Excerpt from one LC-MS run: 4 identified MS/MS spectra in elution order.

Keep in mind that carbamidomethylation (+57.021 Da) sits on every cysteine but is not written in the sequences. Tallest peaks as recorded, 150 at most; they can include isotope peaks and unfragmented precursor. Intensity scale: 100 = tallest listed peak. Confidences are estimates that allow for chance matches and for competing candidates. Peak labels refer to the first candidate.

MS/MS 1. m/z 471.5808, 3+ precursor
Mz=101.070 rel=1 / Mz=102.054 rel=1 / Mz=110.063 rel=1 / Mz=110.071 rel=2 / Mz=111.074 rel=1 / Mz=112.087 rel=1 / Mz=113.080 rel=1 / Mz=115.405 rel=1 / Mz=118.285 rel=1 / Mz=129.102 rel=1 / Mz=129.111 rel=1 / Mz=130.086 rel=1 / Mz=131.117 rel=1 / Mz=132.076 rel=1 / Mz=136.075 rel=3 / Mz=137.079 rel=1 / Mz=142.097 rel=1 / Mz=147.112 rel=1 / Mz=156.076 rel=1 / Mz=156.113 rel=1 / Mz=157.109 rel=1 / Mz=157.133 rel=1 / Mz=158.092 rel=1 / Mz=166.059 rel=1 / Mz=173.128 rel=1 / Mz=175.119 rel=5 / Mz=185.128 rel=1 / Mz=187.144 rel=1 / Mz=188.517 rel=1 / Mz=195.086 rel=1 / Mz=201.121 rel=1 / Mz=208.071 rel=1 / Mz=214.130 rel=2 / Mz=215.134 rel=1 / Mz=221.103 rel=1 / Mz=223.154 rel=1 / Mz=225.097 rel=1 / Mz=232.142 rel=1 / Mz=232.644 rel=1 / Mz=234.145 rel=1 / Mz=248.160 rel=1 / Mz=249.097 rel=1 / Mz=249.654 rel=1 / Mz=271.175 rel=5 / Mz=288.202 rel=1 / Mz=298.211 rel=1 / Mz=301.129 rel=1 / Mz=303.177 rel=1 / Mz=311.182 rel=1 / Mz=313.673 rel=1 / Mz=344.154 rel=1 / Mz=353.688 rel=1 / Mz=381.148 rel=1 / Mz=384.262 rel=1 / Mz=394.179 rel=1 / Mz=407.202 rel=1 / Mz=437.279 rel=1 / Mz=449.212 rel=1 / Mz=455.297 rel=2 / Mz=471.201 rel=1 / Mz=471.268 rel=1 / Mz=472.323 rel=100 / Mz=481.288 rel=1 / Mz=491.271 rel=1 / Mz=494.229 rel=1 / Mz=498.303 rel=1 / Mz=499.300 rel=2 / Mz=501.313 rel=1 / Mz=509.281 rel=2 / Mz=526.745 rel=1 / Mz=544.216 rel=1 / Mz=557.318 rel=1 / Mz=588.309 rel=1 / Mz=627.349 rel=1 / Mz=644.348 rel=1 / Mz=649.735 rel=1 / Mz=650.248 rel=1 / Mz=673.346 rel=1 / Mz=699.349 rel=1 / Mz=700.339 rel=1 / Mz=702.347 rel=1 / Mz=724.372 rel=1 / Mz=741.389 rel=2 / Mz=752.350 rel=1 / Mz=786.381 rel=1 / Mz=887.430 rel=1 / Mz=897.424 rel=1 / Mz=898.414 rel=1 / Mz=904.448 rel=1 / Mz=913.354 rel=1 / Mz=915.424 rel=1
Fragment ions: y(1)+ +K 147.112, y(2)+ +T 248.160, y(4)+ +HI 498.303, y(4)++ 249.654, y(5)+ +E 627.349, y(6)+ +N 741.389, y(7)+ +Y 904.448, b(2)+ +RG 214.130, b(3)+ +P 311.182, b(5)+ +PT 509.281, b(7)+ +YN 786.381, b(8)+ +E 915.424, b(9)++ +H 526.745, y(1)-H2O+ 129.102, y(1)-NH3+ 130.086, y(6)-NH3+ 724.372, y(7)-NH3+ 887.430, b(5)-H2O+ 491.271, b(8)-H2O+ 897.424, b(8)-NH3+ 898.414, b(8)-H2O++ 449.212, a(1)+ 129.111, a(5)+ 481.288, internal-NEH 381.148, internal-YNEH 544.216, immonium E 102.054, immonium H 110.071, immonium R-NH3 112.087, immonium Y 136.075, immonium H iso1 111.074, immonium Y iso1 137.079, b(2)+ iso1 215.134
First choice: RGPPTYNEHITK, probability 99%
PTMs: none; Calculated monoisotopic mass: 1411.7208 Da; Bonds covered: 9 of 11; Measured neutral mass: 1411.721 Da

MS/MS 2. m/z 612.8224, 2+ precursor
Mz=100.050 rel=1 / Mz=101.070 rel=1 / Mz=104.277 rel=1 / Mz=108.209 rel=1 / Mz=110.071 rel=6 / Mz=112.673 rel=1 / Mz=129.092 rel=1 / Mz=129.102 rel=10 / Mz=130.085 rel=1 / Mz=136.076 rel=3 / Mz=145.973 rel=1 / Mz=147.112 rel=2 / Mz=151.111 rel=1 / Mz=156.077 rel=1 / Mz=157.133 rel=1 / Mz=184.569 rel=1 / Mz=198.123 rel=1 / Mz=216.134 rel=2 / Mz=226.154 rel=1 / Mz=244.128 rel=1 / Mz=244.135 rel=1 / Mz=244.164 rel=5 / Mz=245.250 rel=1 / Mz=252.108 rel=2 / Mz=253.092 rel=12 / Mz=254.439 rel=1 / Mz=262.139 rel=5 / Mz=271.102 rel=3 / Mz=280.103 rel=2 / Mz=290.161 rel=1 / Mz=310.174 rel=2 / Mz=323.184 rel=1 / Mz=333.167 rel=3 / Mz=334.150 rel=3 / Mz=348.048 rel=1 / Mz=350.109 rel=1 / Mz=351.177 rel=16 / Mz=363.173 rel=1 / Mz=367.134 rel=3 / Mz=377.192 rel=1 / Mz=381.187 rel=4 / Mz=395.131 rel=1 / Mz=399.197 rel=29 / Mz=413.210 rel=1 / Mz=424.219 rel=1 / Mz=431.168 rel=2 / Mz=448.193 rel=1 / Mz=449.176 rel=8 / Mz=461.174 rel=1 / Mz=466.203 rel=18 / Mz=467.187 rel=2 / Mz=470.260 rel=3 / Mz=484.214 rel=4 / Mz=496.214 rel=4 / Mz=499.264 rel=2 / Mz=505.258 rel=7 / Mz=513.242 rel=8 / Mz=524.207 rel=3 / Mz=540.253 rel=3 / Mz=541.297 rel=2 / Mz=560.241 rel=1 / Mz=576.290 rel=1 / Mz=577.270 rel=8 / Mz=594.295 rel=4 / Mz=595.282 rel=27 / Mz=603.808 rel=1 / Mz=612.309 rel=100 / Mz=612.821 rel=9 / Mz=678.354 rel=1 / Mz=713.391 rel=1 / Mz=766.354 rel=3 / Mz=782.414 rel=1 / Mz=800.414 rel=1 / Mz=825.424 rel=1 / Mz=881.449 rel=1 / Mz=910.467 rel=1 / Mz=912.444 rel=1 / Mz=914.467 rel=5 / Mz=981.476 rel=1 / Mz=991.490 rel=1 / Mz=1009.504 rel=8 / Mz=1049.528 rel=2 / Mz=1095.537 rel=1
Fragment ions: y(1)+ +K 147.112, y(2)+ +P 244.164, y(4)+ +PE 470.260, y(5)+ +A 541.297, y(6)+ +H 678.354, y(7)+ +F 825.424, y(9)+ +PS 1009.504, y(9)++ 505.258, b(2)+ +SK 216.134, b(9)+ 981.476, y(1)-H2O+ 129.102, y(1)-NH3+ 130.085, y(2)-H2O+ 226.154, y(9)-H2O+ 991.490, b(2)-H2O+ 198.123, precursor++ 612.821, immonium H 110.071
First choice: SKPSFHAPEPK, probability 99%
PTMs: none; Calculated monoisotopic mass: 1223.6299 Da; Bonds covered: 7 of 10; Measured neutral mass: 1223.630 Da

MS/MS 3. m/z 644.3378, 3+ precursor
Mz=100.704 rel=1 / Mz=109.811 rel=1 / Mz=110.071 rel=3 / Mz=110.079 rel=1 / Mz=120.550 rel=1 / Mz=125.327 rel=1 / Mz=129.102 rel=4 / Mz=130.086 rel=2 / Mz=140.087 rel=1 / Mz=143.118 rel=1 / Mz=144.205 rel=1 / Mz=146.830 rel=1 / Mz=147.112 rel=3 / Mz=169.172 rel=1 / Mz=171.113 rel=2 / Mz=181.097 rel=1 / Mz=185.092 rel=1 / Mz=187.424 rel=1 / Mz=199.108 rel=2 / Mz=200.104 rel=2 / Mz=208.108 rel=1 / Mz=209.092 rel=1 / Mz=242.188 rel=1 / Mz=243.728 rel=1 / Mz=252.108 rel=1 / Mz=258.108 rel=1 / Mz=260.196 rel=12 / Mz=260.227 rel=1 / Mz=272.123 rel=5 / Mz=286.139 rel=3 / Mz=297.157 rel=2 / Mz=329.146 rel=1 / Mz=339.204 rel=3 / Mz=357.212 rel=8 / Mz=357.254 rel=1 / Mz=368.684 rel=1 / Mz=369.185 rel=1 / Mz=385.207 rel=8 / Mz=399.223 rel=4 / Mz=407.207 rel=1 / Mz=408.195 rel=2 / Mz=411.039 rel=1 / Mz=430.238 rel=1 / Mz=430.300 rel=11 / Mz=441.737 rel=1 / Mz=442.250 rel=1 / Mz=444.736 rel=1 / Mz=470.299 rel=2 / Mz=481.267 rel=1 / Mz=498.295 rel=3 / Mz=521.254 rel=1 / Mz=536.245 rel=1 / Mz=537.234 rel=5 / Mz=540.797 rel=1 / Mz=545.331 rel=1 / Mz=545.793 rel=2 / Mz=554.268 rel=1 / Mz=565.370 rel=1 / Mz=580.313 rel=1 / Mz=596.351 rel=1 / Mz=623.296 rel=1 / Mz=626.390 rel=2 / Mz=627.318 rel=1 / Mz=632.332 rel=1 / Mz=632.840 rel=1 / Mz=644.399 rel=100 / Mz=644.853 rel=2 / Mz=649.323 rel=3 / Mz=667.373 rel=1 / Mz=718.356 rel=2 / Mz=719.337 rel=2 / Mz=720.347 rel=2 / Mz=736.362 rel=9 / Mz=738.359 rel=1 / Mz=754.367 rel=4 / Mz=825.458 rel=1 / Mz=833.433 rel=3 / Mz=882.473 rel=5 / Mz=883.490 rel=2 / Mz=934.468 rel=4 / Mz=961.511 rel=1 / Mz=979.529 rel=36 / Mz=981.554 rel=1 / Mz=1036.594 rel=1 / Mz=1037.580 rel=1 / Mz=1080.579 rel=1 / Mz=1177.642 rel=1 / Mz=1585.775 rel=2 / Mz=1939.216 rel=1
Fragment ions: y(1)+ +K 147.112, y(2)+ +L 260.196, y(5)+ +HQA 596.351, y(8)+ +GTA 825.458, y(9)+ +G 882.473, y(9)++ 441.737, y(10)+ +P 979.529, y(11)+ +T 1080.579, y(11)++ 540.797, y(12)+ +P 1177.642, b(3)+ +QPA 297.157, b(5)+ +QE 554.268, b(7)+ +LS 754.367, y(1)-H2O+ 129.102, y(1)-NH3+ 130.086, y(2)-H2O+ 242.188, y(10)-H2O+ 961.511, y(10)-H2O++ 481.267, y(12)-H2O++ 580.313, b(2)-H2O+ 208.108, b(2)-NH3+ 209.092, b(4)-H2O+ 407.207, b(4)-NH3+ 408.195, b(5)-H2O+ 536.245, b(5)-NH3+ 537.234, b(6)-H2O+ 649.323, b(7)-H2O+ 736.362, b(9)-H2O+ 934.468, internal-PT-CO 171.113, internal-PT-H2O 181.097, internal-SP 185.092, internal-PT 199.108, internal-AQ 200.104, internal-QE 258.108, internal-SPT 286.139, internal-AQE 329.146, internal-LSPT 399.223, immonium H 110.071
First choice: QPAQELSPTPGGTAHQALK, probability 99%
PTMs: none; Calculated monoisotopic mass: 1929.9908 Da; Bonds covered: 10 of 18; Measured neutral mass: 1929.992 Da

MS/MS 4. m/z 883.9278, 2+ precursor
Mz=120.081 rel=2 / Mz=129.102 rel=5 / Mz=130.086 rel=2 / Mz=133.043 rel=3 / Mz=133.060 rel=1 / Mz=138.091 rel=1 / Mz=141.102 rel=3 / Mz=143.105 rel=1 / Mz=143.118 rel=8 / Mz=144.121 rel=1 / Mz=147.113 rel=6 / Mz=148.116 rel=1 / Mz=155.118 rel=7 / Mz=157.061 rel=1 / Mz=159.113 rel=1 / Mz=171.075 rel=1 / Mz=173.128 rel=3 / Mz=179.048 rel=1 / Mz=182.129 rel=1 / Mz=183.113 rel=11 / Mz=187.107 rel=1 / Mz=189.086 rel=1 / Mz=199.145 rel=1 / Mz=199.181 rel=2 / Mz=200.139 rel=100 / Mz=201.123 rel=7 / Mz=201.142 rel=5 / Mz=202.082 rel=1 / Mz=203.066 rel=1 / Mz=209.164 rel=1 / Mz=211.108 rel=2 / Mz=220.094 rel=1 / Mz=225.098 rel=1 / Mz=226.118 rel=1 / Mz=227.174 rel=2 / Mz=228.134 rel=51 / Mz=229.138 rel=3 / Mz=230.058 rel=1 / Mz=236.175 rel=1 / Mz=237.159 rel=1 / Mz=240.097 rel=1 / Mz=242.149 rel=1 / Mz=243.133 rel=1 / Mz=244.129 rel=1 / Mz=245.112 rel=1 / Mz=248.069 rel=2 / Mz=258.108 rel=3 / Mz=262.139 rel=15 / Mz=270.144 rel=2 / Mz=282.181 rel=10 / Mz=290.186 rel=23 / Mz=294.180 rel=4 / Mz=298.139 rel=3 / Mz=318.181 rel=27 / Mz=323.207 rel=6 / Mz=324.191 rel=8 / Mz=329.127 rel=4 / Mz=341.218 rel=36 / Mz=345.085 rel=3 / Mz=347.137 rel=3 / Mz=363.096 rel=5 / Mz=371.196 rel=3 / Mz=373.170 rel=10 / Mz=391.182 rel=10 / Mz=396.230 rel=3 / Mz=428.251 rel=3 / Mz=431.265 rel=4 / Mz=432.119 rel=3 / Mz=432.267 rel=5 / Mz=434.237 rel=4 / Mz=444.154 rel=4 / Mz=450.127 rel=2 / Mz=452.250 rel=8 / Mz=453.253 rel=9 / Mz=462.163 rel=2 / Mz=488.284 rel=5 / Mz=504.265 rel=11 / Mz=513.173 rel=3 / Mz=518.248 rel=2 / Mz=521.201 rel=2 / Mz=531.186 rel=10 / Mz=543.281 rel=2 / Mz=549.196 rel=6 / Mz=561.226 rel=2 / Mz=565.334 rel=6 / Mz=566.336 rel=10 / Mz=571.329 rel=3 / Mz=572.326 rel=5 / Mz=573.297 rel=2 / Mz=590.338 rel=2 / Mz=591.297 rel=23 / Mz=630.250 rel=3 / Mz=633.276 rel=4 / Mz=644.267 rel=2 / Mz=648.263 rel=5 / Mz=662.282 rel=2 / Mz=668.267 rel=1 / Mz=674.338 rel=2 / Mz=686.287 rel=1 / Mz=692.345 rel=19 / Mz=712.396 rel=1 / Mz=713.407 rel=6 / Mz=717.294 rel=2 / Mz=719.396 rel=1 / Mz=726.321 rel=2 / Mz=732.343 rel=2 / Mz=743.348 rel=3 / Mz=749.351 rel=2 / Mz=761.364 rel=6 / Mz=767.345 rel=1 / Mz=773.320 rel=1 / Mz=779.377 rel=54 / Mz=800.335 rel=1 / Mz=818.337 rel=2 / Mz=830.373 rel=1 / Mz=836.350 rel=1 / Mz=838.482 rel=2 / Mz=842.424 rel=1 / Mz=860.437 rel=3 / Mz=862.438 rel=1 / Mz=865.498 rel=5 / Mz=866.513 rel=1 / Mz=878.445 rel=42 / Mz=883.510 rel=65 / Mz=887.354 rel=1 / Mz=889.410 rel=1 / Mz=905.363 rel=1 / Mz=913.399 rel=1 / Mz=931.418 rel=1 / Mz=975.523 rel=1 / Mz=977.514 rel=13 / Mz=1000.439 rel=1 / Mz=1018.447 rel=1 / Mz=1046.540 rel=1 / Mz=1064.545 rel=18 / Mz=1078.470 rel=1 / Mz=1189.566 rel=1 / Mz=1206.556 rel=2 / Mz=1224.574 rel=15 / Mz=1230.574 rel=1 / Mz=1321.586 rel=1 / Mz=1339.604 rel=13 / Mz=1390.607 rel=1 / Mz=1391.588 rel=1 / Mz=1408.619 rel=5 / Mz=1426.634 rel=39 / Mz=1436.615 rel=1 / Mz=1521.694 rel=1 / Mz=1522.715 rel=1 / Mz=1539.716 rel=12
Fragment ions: y(1)+ +K 147.113, y(2)+ +D 262.139, y(3)+ +E 391.182, y(4)+ +L 504.265, y(5)+ +S 591.297, y(6)+ +T 692.345, y(7)+ +S 779.377, y(8)+ +V 878.445, y(9)+ +V 977.514, y(10)+ +S 1064.545, y(11)+ +C 1224.574, y(12)+ +D 1339.604, y(13)+ +S 1426.634, y(14)+ +L 1539.716, b(2)+ +NL 228.134, b(3)+ +L 341.218, b(4)+ +S 428.251, b(5)+ +D 543.281, b(8)+ +CSV 889.410, y(1)-H2O+ 129.102, y(1)-NH3+ 130.086, y(2)-H2O+ 244.129, y(2)-NH3+ 245.112, y(3)-H2O+ 373.170, y(6)-H2O+ 674.338, y(7)-H2O+ 761.364, y(8)-H2O+ 860.437, y(10)-H2O+ 1046.540, y(11)-H2O+ 1206.556, y(12)-H2O+ 1321.586, y(13)-H2O+ 1408.619, y(14)-H2O+ 1521.694, b(2)-NH3+ 211.108, b(3)-H2O+ 323.207, b(3)-NH3+ 324.191, b(6)-NH3+ 686.287, a(2)+ 200.139, internal-SV-CO 159.113, internal-ST-H2O 171.075, internal-LS-CO 173.128, internal-LS-H2O 183.113, internal-SV 187.107, internal-ST 189.086, internal-VV 199.145, internal-LL-CO 199.181, internal-LS 201.123, internal-SD 203.066, internal-LL 227.174, internal-CS-H2O 230.058, internal-LE 243.133, internal-CS 248.069, internal-CSV-H2O 329.127, internal-SDC-H2O 345.085, internal-CSV 347.137, internal-SDC 363.096, internal-SDCS 450.127, internal-DCSV 462.163, immonium C(cam) 133.043, y(1)+ iso1 148.116, a(2)+ iso1 201.142, b(2)+ iso1 229.138
First choice: NLLSDCSVVSTSLEDK, probability 99%
PTMs: only the fixed ones; Calculated monoisotopic mass: 1765.8404 Da; Bonds covered: 14 of 15; Measured neutral mass: 1765.841 Da

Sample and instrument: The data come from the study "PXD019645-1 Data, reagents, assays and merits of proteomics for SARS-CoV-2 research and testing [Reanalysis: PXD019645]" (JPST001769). Enzyme used for proteolysis: trypsin. Instrument = Orbitrap Fusion Lumos.